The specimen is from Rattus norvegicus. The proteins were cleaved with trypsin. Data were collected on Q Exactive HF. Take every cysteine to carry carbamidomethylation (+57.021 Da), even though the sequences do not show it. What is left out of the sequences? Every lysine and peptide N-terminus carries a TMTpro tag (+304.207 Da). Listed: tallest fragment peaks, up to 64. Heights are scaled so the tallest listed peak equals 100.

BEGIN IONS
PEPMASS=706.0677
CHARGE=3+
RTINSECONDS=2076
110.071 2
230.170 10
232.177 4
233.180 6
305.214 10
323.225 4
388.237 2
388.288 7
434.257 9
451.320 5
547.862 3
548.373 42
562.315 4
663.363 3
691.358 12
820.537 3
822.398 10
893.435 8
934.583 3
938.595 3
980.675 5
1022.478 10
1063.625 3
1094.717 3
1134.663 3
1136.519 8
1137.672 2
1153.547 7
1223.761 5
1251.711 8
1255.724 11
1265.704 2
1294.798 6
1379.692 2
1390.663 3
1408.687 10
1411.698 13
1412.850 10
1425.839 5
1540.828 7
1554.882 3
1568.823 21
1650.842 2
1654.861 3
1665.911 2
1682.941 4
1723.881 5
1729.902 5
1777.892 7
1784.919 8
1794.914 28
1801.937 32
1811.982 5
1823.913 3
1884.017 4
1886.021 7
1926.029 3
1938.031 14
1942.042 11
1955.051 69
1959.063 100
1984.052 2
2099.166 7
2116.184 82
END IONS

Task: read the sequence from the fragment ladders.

The 3+ precursor at m/z 706.0677 corresponds to a neutral mass of 2115.181 Da.

The y ladder begins at 19.018 (water plus a proton) and is read from the C-terminus:
y1 451.320: +432.302 = K(+304.21)
y2 548.373: +97.053 = P
y3 980.675: +432.302 = K(+304.21)
y4 1094.717: +114.042 = N
y5 1223.761: +129.044 = E
y6 1294.798: +71.037 = A
y7 1425.839: +131.041 = M
y8 1554.882: +129.043 = E
y9 1682.941: +128.059 = Q
What is left from the last y ion to MH+: 433.25 = E with the terminal +304.21

b ladder (N-terminus first), start = proton (1.007):
b1 434.257: +433.250 = E with the terminal +304.21
b2 562.315: +128.058 = Q
b3 691.358: +129.043 = E
b4 822.398: +131.040 = M
b5 893.435: +71.037 = A
b6 1022.478: +129.043 = E
b7 1136.519: +114.041 = N
b8 1568.823: +432.304 = K(+304.21)
Remaining mass between the last b ion and MH+ - H2O: 529.35 = a gap (could be K(+304.21) + P, in either order)

Assigned peptide EQEMAENKPK, theoretical mass 2115.182 Da.

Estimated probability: 99%
Ions assigned:
  305.214 cleaved tag
  434.257 b1
  451.320 y1
  547.862 y4++
  548.373 y2
  562.315 b2
  663.363 a3
  691.358 b3
  822.398 b4
  893.435 b5
  980.675 y3
  1022.478 b6
  1094.717 y4
  1136.519 b7
  1223.761 y5
  1294.798 y6
  1425.839 y7
  1540.828 a8
  1554.882 y8
  1568.823 b8
  1665.911 y9-NH3
  1682.941 y9
  2116.184 precursor